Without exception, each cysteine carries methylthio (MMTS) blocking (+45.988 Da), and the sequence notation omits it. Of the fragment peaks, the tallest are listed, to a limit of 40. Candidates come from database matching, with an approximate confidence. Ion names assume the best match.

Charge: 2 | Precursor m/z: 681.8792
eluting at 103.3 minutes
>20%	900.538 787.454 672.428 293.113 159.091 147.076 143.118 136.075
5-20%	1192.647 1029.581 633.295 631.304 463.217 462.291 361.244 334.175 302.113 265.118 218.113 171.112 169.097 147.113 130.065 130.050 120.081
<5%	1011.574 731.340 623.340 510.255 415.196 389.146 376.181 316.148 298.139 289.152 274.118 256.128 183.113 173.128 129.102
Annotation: 147.11 [y1] | 361.24 [y3] | 462.29 [y4] | 672.43 [y6] | 787.45 [y7] | 900.54 [y8] | 1029.58 [y9] | 1192.65 [y10] | 171.11 [b2] | 334.18 [b3] | 463.22 [b4] | 129.10 [y1-H2O] | 1011.57 [y9-H2O] | 143.12 [a2] | 265.12 [internal YE-CO] | 293.11 [internal YE] | 136.08 [immonium Y]
Proposed sequence: GLYELDPLTTLK (prob. 99%)
Mods: none | Molecular formula: C63H103N13O20 | Calculated monoisotopic mass: 1361.7442 Da | Intensity explained: 67% | Backbone bonds with an ion: 8 of 11 | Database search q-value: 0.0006 | Cleavage: one end was not made by the enzyme

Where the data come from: The sample originates from Marchantia polymorpha. The digestion used trypsin. Instrument: Orbitrap Exploris 480; fragmentation: HCD.